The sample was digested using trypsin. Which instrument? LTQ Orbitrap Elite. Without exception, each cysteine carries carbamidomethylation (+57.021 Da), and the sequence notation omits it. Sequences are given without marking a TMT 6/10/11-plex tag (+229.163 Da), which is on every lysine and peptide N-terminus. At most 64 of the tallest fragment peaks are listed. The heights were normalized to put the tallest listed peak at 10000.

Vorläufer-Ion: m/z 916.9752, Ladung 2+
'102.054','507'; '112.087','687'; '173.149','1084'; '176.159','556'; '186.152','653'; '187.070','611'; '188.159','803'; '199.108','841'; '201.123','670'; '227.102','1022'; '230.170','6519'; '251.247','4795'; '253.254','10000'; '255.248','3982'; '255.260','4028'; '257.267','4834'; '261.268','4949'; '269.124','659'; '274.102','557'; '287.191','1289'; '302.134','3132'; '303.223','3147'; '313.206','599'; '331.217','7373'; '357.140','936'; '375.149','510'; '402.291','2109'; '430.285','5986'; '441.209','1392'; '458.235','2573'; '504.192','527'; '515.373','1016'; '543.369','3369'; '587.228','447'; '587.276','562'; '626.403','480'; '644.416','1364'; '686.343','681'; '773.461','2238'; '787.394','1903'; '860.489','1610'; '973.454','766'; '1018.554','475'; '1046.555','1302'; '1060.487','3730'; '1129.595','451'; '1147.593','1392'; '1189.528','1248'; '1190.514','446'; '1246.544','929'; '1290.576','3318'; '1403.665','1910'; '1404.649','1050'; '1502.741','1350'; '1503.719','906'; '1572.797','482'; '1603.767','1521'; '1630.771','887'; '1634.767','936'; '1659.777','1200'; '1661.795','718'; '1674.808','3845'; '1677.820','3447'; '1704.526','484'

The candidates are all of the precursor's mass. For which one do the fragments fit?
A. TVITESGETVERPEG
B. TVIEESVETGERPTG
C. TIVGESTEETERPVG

A
b and y ions with a match: 19 for A, 6 for B and 6 for C.

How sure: 99%
Interpreted peaks:
| m/z | ion |
|---|---|
| 102.054 | imm(E) |
| 112.087 | imm(R-NH3) |
| 187.070 | y2-H2O+ |
| 199.108 | internal PE-CO |
| 201.123 | internal TV |
| 227.102 | internal PE |
| 230.170 | tag ion |
| 274.102 | internal ESG |
| 302.134 | y3+ |
| 303.223 | a1+ |
| 331.217 | b1+ |
| 375.149 | internal TESG |
| 402.291 | a2+ |
| 430.285 | b2+ |
| 441.209 | y4-NH3+ |
| 458.235 | y4+ |
| 515.373 | a3+ |
| 543.369 | b3+ |
| 587.276 | y5+ |
| 626.403 | b4-H2O+ |
| 644.416 | b4+ |
| 686.343 | y6+ |
| 773.461 | b5+ |
| 787.394 | y7+ |
| 860.489 | b6+ |
| 973.454 | y9+ |
| 1018.554 | a8+ |
| 1046.555 | b8+ |
| 1060.487 | y10+ |
| 1129.595 | b9-H2O+ |
| 1147.593 | b9+ |
| 1189.528 | y11+ |
| 1290.576 | y12+ |
| 1403.665 | y13+ |
| 1502.741 | y14+ |